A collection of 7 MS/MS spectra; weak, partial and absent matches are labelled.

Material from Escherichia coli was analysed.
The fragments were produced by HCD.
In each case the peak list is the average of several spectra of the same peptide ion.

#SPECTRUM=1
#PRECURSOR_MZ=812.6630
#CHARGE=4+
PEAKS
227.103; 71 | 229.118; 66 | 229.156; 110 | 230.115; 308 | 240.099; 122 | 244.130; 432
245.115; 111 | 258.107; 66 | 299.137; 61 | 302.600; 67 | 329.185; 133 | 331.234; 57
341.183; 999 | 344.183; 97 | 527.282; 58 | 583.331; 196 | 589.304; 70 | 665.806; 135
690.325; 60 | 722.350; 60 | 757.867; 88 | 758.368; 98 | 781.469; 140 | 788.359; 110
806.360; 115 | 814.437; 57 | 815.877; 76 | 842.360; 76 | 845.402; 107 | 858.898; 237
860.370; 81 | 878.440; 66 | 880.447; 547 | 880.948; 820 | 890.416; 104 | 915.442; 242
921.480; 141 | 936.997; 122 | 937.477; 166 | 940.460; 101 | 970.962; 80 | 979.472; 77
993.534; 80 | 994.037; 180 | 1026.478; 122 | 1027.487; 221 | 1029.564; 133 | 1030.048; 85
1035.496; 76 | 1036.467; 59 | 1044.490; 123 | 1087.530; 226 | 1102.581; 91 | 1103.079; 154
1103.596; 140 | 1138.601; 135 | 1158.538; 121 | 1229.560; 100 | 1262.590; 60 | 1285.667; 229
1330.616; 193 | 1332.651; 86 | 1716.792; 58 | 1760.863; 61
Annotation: b4-H2O at 299.137 | b9-H2O at 842.360 | b9 at 860.370 | y17++ at 880.447 | y17++ isotope at 880.948 | y18++ at 936.997 | y19++ at 993.534 | y19++ isotope at 994.037 | b11-H2O at 1026.478 | b11 at 1044.490 | y21++ at 1102.581 | y21++ isotope at 1103.079 | y21++ 2nd isotope at 1103.596 | b13 at 1262.590
Interpretation: SATGLDEDALAFALLPLAAAC(+57.02)ARTPLSN(+0.98)FNVG (confidence 30%) or SATGLDEDALAFALLPLAAAC(+57.02)ARTPLSNFN(+0.98)VG (confidence 30%) or other (confidence 40%)

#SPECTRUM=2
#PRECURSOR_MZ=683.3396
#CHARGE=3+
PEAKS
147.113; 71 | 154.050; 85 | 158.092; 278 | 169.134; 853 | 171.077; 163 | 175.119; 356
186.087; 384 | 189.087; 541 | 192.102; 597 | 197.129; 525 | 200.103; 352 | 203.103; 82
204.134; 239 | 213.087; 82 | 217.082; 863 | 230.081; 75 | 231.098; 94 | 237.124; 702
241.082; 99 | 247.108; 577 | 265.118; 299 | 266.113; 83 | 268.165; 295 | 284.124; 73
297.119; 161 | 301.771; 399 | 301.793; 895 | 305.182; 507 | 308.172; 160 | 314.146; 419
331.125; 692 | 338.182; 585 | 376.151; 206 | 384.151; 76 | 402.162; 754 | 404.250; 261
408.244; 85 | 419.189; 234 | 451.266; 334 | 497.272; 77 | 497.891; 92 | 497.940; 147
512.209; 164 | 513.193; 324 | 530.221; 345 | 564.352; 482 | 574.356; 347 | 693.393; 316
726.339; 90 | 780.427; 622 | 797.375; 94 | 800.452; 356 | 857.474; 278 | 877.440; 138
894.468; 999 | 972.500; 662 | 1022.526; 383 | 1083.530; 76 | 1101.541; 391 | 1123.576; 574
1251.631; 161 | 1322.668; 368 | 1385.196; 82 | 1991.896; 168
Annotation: y1-NH3 at 158.092 | int. PV-CO at 169.134 | y1 at 175.119 | int. NA at 186.087 | a2 at 189.087 | int. PV at 197.129 | int. AQ at 200.103 | b2 at 217.082 | int. PVA at 268.165 | int. NAQ at 314.146 | b3 at 331.125 | y2 at 338.182 | b4-H2O at 384.151 | b4 at 402.162 | y3 at 451.266 | int. PVAQT at 497.272 | b5-H2O at 512.209 | b5-NH3 at 513.193 | b5 at 530.221 | y4 at 564.352 | y5 at 693.393 | b7 at 726.339 | y6 at 780.427 | b8 at 797.375 | y7-NH3 at 877.440 | y7 at 894.468 | y8 at 1022.526 | y9 at 1123.576 | y10 at 1251.631 | y11 at 1322.668
Interpretation: SENAQPVAQTQNSELIYR (confidence 99%)
Molecular formula: C86H138N26O32; Organism: Escherichia coli

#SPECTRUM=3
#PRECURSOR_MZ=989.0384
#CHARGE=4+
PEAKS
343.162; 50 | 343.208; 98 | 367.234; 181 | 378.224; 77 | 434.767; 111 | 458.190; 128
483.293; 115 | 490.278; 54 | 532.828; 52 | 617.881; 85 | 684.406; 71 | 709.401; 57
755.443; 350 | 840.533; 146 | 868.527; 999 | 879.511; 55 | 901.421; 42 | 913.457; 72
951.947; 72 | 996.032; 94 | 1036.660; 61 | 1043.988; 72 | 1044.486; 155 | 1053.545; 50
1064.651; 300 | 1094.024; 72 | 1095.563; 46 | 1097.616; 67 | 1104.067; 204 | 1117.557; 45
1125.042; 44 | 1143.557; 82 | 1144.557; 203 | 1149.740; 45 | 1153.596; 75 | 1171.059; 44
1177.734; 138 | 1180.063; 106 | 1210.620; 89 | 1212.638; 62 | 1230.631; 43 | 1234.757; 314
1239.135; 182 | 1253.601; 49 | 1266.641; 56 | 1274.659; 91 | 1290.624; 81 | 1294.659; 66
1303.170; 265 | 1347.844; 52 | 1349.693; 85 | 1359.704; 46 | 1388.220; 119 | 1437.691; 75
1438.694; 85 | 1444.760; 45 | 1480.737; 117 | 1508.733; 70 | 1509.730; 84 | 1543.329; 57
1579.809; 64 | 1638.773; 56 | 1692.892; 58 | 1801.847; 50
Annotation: int. AGN(+0.98)V at 343.162 | int. PVIG at 367.234 | b7++ at 378.224 | b8++ at 434.767 | b9++ at 483.293 | b10++ at 532.828 | b12++ at 617.881 | b6 at 684.406 | y7 at 709.401 | b7 at 755.443 | a8 at 840.533 | b8 at 868.527 | y9 at 879.511 | y19++ at 996.032 | a10 at 1036.660 | y20++ at 1053.545 | b10 at 1064.651 | y21-NH3++ at 1095.563 | y11 at 1097.616 | y21++ at 1104.067 | a11 at 1149.740 | y22++ at 1153.596 | b11 at 1177.734 | y12 at 1212.638 | y24-H2O++ at 1230.631 | b12 at 1234.757 | y25-NH3++ at 1266.641 | y26-H2O++ at 1294.659 | b13 at 1347.844 | y13 at 1349.693 | y14 at 1480.737 | y15 at 1579.809 | y16 at 1692.892
Interpretation: RITEALAIPVIGIGAGN(+0.98)VTDGQILVMHDAFGITGGHIPK (confidence 99%)
Molecular formula: C177H290N48O52S; Organism: Escherichia coli

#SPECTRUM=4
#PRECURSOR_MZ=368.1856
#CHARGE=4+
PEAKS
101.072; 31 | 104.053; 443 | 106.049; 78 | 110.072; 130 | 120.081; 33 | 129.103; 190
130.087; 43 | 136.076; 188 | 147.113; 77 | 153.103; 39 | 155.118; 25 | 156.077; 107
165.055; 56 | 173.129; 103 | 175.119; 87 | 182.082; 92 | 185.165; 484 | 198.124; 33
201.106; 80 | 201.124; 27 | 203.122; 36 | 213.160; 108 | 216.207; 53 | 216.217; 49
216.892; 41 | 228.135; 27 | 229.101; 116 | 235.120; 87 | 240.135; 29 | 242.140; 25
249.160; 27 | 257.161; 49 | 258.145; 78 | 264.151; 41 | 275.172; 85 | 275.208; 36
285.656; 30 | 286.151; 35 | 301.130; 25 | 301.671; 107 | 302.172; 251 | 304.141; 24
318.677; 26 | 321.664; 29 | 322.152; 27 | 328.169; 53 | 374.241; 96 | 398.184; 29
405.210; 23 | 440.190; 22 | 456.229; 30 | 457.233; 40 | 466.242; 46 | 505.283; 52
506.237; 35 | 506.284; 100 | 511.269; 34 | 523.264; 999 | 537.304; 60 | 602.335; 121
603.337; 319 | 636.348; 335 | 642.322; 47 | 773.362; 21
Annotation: Imm-M at 104.053 | Imm-H at 110.072 | Imm-Y at 136.076 | y1 at 156.077 | y3-NH3++ at 198.124 | y4++ at 264.151 | b3-H2O at 304.141 | y5++ at 321.664 | b3 at 322.152 | y5 at 642.322 | y6 at 773.362
Interpretation: SPHYIVMN(+0.98)DKKH (confidence 90%)
Molecular formula: C65H100N18O19S; Organism: Escherichia coli

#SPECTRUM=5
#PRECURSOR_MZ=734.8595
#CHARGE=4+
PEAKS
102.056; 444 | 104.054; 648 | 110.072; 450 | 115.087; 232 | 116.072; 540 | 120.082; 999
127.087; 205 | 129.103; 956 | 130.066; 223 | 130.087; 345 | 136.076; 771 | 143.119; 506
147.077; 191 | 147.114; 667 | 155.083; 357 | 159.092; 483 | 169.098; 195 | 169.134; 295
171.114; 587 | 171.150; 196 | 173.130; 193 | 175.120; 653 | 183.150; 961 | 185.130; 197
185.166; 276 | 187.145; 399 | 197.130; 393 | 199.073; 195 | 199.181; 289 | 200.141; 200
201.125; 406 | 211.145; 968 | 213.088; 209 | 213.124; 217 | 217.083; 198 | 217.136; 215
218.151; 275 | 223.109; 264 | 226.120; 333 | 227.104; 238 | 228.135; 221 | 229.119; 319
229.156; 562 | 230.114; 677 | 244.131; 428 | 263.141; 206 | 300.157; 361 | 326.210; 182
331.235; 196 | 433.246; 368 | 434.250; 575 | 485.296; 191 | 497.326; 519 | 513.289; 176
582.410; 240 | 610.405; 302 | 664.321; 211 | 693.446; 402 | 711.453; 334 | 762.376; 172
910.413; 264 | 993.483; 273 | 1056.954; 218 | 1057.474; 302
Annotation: Imm-E at 102.056 | Imm-M at 104.054 | b2-NH3++ at 127.087 | y1-H2O at 129.103 | y1-NH3 at 130.087 | y1 at 147.114 | y2-H2O at 200.141 | y2-NH3 at 201.125 | y2 at 218.151 | y3 at 331.235 | b4 at 497.326 | a5 at 582.410 | b5 at 610.405 | b6-H2O at 693.446 | b6 at 711.453 | y13++ at 762.376 | y18++ at 1056.954
Interpretation: RLVQLTIDDEDDQRTDAMMDMLLAK (confidence 90%)
Molecular formula: C121H206N34O44S3; Organism: Escherichia coli

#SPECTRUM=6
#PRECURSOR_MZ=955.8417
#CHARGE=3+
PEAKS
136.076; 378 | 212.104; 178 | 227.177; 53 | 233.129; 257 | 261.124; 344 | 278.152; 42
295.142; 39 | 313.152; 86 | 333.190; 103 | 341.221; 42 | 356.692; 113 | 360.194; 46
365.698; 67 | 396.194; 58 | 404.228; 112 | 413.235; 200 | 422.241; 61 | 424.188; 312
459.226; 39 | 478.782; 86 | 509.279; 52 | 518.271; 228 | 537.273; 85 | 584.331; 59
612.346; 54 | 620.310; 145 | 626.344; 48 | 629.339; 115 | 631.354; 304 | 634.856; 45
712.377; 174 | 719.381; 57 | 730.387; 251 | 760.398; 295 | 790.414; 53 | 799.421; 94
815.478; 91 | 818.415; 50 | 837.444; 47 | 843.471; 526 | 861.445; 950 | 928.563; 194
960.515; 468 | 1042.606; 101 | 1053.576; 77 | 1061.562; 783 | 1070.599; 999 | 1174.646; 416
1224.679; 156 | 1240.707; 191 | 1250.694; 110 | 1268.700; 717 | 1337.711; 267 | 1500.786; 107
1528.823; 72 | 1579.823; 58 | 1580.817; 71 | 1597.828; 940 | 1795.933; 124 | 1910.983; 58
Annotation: Imm-Y at 136.076 | int. NP at 212.104 | int. LI at 227.177 | int. PY-CO at 233.129 | int. PY at 261.124 | int. NPT-H2O at 295.142 | int. NPT at 313.152 | y3 at 333.190 | int. LIN at 341.221 | b7-H2O++ at 356.692 | b7++ at 365.698 | y4 at 404.228 | b8-H2O++ at 413.235 | b8++ at 422.241 | int. PYY at 424.188 | int. PTPY at 459.226 | b9++ at 478.782 | y5 at 518.271 | int. PYYL at 537.273 | b11++ at 584.331 | b12-NH3++ at 626.344 | b6 at 629.339 | y6 at 631.354 | b12++ at 634.856 | b7-H2O at 712.377 | b7 at 730.387 | y7 at 760.398 | y14-H2O++ at 790.414 | y14++ at 799.421 | a8 at 815.478 | b15-H2O++ at 837.444 | b8 at 843.471 | y8 at 861.445 | y9 at 960.515 | a10 at 1042.606 | b19++ at 1053.576 | y10 at 1061.562 | b10 at 1070.599 | y11 at 1174.646 | a12 at 1240.707 | b12-H2O at 1250.694 | b12 at 1268.700 | y12 at 1337.711 | y13 at 1500.786 | b14 at 1528.823 | y14-H2O at 1579.823 | y14-NH3 at 1580.817 | y14 at 1597.828 | y16 at 1795.933
Interpretation: RSANSLTLINPTPYYLTVTELNAGTR (confidence 99%)
Molecular formula: C126H205N35O41; Organism: Escherichia coli

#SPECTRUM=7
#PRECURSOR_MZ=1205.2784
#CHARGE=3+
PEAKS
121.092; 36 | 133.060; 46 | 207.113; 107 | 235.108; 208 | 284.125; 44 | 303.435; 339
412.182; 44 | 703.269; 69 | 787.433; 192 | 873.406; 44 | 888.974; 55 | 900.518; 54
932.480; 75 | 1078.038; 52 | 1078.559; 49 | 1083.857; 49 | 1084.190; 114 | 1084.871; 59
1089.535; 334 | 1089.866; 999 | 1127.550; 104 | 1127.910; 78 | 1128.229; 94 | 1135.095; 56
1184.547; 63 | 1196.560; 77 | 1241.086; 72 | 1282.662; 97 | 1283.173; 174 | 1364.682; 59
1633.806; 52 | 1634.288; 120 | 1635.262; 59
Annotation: a2 at 207.113 | b2 at 235.108 | y7 at 787.433 | y16++ at 888.974 | y8 at 900.518 | y17++ at 932.480 | y19++ at 1078.038 | y29+++ at 1089.535 | y29+++ isotope at 1089.866 | y23++ at 1282.662 | y23++ isotope at 1283.173 | y29++ at 1633.806 | y29++ isotope at 1634.288
Interpretation: SFILGEQQM(+15.99)PAQLYQSPTGHELEIIPLSDISR (confidence 90%)
Molecular formula: C160H253N41O52S